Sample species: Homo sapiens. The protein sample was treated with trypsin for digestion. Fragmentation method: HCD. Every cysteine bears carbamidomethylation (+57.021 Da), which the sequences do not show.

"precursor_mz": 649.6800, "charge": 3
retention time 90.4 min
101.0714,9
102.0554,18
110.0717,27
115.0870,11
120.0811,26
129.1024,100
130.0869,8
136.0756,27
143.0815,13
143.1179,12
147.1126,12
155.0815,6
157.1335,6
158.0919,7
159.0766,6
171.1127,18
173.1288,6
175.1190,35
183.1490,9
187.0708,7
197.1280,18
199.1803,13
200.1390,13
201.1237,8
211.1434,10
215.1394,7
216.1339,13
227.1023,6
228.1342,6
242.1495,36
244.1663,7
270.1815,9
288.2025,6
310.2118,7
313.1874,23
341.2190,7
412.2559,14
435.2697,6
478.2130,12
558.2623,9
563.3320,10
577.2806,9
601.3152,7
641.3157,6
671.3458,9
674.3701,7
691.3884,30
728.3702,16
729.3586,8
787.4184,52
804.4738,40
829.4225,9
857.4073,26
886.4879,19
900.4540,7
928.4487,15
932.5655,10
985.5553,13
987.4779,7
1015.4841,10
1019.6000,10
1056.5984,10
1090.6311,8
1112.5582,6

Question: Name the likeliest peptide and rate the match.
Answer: NREASLGEASKLQQFLR
Probability correct: 0.90

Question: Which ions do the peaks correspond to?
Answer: {"804.47": "y6", "175.12": "y1", "691.39": "y5", "857.41": "b8", "120.08": "F immonium", "102.06": "E immonium", "728.37": "b7", "928.45": "b9", "932.57": "y7", "563.33": "y4", "1019.60": "y8", "1015.48": "b10", "671.35": "b6", "101.07": "Q immonium", "558.26": "b5", "1090.63": "y9", "158.09": "y1-NH3", "674.37": "y5-NH3", "900.45": "a9", "435.27": "y3", "288.20": "y2"}